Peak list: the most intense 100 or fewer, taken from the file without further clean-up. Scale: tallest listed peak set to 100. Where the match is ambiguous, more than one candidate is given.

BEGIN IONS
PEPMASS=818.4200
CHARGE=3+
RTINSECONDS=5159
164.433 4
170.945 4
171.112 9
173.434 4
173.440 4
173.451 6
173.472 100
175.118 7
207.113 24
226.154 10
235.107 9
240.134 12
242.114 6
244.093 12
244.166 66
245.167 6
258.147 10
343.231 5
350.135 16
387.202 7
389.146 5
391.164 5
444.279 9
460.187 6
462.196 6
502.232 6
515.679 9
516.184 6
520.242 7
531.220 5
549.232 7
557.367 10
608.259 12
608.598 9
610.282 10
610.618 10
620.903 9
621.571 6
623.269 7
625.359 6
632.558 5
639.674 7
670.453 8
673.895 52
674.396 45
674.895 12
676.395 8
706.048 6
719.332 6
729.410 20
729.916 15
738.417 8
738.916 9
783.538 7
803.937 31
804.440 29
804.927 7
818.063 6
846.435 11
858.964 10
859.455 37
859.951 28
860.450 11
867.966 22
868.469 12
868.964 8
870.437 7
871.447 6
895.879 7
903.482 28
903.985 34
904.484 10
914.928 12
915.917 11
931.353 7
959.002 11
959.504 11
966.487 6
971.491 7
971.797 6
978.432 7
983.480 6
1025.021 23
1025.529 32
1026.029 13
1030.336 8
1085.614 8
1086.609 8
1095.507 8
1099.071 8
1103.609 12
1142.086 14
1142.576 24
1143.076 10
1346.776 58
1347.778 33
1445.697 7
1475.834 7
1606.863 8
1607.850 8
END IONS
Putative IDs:
1) GISFDQAQMEPSQNHLLLTVPK (very strong)
Elemental formula: C108H173N29O34S
Matched intensity: 67%
Cleavages seen: 16 of 21
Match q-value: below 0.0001
Residues whose order the peaks leave open: G1-I2, S12-H15, P21-K22
Labelled peaks:
244.166	y2+
1346.776	y12+
673.895	y12++
674.396	y12++ isotope
859.455	y15-NH3++
903.985	y16++ isotope
1347.778	y12+ isotope
1025.529	y18++ isotope
803.937	y14++
804.440	y14++ isotope
859.951	y15-NH3++ isotope
903.482	y16++
207.113	int. SF-CO
1025.021	y18++
867.966	y15++
729.410	y13-H2O++
350.135	int. SFD
729.916	y13-H2O++ isotope
1142.086	y20++
1026.029	y18++ 2nd isotope
240.134	b3-H2O+
868.469	y15++ isotope
244.093	int. DQ
674.895	y12++ 2nd isotope
959.504	y17-NH3++ isotope
860.450	y15-NH3++ 2nd isotope
959.002	y17-NH3++
258.147	b3+
557.367	y5+
904.484	y16++ 2nd isotope
226.154	y2-H2O+
858.964	y15-H2O++
235.107	int. SF
738.916	y13++ isotope
171.112	b2+
444.279	y4+
1606.863	y14+
738.417	y13++
670.453	y6+
868.964	y15++ 2nd isotope
1475.834	y13+
387.202	b4-H2O+
783.538	y7+
520.242	b5+
978.432	b9+
502.232	b5-H2O+
462.196	int. FDQA
719.332	b7+
460.187	int. AQME
245.167	y2+ isotope
625.359	y11++
389.146	int. QME
343.231	y3+
391.164	int. FDQ

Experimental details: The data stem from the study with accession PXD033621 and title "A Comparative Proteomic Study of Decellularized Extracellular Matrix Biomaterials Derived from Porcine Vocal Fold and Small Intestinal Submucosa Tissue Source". The sample originates from Sus scrofa. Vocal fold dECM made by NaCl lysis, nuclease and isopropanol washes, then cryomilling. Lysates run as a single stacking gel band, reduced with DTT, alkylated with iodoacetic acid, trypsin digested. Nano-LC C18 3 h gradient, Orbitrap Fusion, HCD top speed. The sample: material: vocal fold; treatment: native (not decellularized). The sample was digested using trypsin. Acquired on Orbitrap Fusion.